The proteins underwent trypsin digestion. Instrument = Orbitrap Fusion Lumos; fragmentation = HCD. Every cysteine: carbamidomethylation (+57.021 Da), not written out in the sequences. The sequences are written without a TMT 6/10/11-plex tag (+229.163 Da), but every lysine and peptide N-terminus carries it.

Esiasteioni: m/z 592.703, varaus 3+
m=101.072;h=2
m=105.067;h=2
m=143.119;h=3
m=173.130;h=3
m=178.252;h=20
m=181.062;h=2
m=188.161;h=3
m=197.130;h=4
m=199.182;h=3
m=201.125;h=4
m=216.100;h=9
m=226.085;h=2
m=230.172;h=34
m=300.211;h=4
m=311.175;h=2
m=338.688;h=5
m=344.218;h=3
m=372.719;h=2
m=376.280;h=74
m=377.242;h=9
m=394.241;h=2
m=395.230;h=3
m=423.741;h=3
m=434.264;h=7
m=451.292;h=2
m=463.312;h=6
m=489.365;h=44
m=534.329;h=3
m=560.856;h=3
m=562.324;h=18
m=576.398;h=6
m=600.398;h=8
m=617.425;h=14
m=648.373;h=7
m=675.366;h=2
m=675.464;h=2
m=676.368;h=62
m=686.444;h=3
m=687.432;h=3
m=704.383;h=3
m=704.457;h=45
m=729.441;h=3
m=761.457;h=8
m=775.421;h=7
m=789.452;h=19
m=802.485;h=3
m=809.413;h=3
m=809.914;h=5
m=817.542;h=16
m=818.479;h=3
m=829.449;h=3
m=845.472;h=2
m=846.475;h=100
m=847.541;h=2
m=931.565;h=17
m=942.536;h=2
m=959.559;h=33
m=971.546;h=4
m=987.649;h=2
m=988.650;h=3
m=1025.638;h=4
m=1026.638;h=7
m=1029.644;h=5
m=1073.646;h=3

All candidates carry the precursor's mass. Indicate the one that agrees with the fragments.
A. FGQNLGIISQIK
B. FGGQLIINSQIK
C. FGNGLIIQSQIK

The peptide is FGQNLGIISQIK (A). Matched b and y ion counts: 13 for A, 8 for B and 6 for C.

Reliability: high
Annotation:
| m/z | ion |
|---|---|
| 846.475 | b6 |
| 376.280 | y1 |
| 676.368 | b4 |
| 704.457 | y4 |
| 489.365 | y2 |
| 230.172 | whole tag |
| 959.559 | b7 |
| 789.452 | b5 |
| 562.324 | b3 |
| 931.565 | a7 |
| 817.542 | y5 |
| 617.425 | y3 |
| 216.100 | int(SQ) |
| 377.242 | b1 |
| 600.398 | y3-NH3 |
| 761.457 | a5 |
| 648.373 | a4 |
| 434.264 | b2 |
| 201.125 | int(IS) |
| 829.449 | b6-NH3 |
| 534.329 | a3 |
| 687.432 | y4-NH3 |
| 818.479 | a6 |
| 344.218 | y4-NH3++ |
| 988.650 | y7 13C |
| 686.444 | y4-H2O |
| 173.130 | int(IS-CO) |
| 101.072 | Imm-Q |
| 987.649 | y7 |
| 942.536 | b7-NH3 |